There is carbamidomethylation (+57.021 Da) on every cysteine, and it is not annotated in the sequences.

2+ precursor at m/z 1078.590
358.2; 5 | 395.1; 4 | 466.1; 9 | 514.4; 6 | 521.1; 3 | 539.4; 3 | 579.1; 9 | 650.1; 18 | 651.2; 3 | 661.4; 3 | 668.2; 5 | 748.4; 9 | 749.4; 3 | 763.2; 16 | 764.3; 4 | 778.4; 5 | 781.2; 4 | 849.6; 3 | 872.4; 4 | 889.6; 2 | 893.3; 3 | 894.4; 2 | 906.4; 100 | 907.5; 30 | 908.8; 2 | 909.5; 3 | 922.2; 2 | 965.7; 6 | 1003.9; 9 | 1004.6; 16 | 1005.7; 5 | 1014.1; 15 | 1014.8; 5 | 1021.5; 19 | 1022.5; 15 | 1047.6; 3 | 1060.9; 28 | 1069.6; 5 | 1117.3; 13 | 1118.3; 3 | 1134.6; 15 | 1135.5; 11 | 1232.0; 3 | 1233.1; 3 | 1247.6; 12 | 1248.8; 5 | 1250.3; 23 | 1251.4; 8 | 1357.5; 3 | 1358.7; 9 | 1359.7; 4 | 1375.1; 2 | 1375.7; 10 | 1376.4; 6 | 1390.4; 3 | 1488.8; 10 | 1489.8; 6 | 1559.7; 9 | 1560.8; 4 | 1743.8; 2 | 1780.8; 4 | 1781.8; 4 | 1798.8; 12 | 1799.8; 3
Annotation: 358.2 -> y4, 395.1 -> b4-H2O, 466.1 -> b5-H2O, 514.4 -> y5, 579.1 -> b6-H2O, 661.4 -> y6, 668.2 -> b7, 748.4 -> y7, 749.4 -> y7 13C, 849.6 -> y8, 872.4 -> y17++, 906.4 -> y9, 907.5 -> y9 13C, 909.5 -> b9, 922.2 -> y18++, 965.7 -> y19++, 1004.6 -> b10-H2O, 1005.7 -> b10-H2O 13C, 1014.1 -> y20++, 1021.5 -> y10, 1069.6 -> precursor-H2O++, 1134.6 -> y11, 1135.5 -> y11 13C, 1247.6 -> y12, 1248.8 -> y12 13C, 1358.7 -> y13-NH3, 1359.7 -> y13-NH3 13C, 1375.7 -> y13, 1488.8 -> y14, 1489.8 -> y14 13C, 1559.7 -> y15, 1560.8 -> y15 13C, 1743.8 -> y17, 1798.8 -> b17, 1799.8 -> b17 13C
Interpretation: EPSVALAIQLLDGTSFRPGGK
Chance of being right: 0.99
Also possible: none in contention
Formula: C96H158N26O30
Theoretical neutral mass: 2155.1637 Da
Explained intensity: 65%
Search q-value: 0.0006
Source protein: Os04g0496400 protein (Os04g0496400, Q0JC23)
Location: 291-311

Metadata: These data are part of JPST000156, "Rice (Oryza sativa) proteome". Sample from Oryza sativa. Sample details: material: undifferentiated cultured cells; extract: tryptic digest; fraction: IEF fraction 4. The peptides result from digestion with trypsin. Acquisition instrument: LTQ Orbitrap. MS2 resolution: low (0.5 m/z tolerance).